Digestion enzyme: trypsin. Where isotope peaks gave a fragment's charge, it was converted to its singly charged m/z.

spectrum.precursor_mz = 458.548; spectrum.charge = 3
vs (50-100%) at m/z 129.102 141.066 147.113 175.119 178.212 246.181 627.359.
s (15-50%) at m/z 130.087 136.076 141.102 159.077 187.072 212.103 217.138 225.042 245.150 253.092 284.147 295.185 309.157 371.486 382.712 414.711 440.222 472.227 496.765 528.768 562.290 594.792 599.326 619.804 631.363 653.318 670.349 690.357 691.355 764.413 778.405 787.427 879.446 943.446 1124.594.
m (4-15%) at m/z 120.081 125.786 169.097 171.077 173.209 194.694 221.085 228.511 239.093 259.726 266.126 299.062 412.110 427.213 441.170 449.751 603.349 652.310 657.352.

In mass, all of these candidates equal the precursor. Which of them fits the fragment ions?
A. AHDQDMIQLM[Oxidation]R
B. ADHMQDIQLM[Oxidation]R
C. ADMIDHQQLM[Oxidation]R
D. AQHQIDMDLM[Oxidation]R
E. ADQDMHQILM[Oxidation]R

Answer: C

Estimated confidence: 0.99
Ion assignments: 159.077 -> a2 | 175.119 -> y1 | 187.072 -> b2 | 382.712 -> y6-CH4SO^2 | 414.711 -> y6^2 | 472.227 -> y7^2 | 496.765 -> y8-CH4SO^2 | 528.768 -> y8^2 | 627.359 -> y5-CH4SO | 691.355 -> y5 | 764.413 -> y6-CH4SO | 879.446 -> y7-CH4SO | 943.446 -> y7